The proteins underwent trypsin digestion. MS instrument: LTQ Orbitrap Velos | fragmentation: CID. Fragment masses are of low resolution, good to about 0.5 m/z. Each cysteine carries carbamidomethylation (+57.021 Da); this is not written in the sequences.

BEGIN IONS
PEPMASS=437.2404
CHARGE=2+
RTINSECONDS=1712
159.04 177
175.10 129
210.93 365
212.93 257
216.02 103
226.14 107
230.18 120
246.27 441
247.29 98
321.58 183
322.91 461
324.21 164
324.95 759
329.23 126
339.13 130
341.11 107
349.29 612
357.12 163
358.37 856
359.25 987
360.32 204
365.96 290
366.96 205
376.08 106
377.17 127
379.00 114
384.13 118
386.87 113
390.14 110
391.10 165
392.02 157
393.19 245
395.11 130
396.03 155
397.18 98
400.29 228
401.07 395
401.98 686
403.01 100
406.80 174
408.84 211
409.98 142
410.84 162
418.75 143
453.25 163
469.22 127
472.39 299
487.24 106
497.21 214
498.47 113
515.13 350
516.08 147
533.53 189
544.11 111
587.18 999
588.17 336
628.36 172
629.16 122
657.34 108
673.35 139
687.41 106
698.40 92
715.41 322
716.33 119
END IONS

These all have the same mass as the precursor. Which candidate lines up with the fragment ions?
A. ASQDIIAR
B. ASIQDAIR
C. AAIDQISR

Answer: A (ASQDIIAR).

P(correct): 99%
Identified fragments: 175.10 [y1], 246.27 [y2], 359.25 [y3], 472.39 [y4], 587.18 [y5], 715.41 [y6], 358.37 [y6^2+], 159.04 [b2], 515.13 [b5], 628.36 [b6], 384.13 [b4-18], 497.21 [b5-18], 401.98 [y7^2+ or b4], 360.32 [y3 13C], 516.08 [b5 13C], 588.17 [y5 13C], 716.33 [y6 13C]